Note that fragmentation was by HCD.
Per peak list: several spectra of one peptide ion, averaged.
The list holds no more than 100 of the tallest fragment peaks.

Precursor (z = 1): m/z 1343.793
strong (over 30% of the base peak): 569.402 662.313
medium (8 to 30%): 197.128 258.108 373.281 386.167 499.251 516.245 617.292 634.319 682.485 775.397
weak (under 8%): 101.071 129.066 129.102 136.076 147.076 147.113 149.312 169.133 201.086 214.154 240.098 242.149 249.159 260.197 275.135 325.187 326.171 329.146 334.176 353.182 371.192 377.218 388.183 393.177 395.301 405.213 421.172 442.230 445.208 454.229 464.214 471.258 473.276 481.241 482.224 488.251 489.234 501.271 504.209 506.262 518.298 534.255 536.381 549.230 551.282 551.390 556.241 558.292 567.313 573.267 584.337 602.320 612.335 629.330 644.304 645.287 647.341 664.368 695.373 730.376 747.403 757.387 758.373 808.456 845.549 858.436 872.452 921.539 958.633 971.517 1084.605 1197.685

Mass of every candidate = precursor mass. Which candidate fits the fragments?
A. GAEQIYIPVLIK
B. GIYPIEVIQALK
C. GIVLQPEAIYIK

Candidate A, GAEQIYIPVLIK. Per candidate, the matched b and y ions number 17 for A, 5 for B and 6 for C.

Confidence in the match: confident
Fragment assignments:
| m/z | ion |
|---|---|
| 101.071 | a2 |
| 129.066 | b2 |
| 129.102 | y1-H2O |
| 136.076 | imm(Y) |
| 147.113 | y1 |
| 169.133 | internal PV-CO |
| 197.128 | internal PV |
| 201.086 | internal AE |
| 214.154 | internal QI-CO |
| 242.149 | internal QI |
| 258.108 | b3 |
| 260.197 | y2 |
| 329.146 | internal AEQ |
| 353.182 | internal EQI-H2O |
| 371.192 | internal EQI |
| 373.281 | y3 |
| 386.167 | b4 |
| 405.213 | internal QIY |
| 442.230 | internal AEQI |
| 471.258 | a5 |
| 473.276 | internal YIPV |
| 499.251 | b5 |
| 518.298 | internal QIYI |
| 534.255 | internal EQIY |
| 569.402 | y5 |
| 634.319 | a6 |
| 644.304 | b6-H2O |
| 645.287 | b6-NH3 |
| 662.313 | b6 |
| 682.485 | y6 |
| 747.403 | a7 |
| 757.387 | b7-H2O |
| 758.373 | b7-NH3 |
| 775.397 | b7 |
| 845.549 | y7 |
| 872.452 | b8 |
| 958.633 | y8 |
| 971.517 | b9 |
| 1084.605 | b10 |
| 1197.685 | b11 |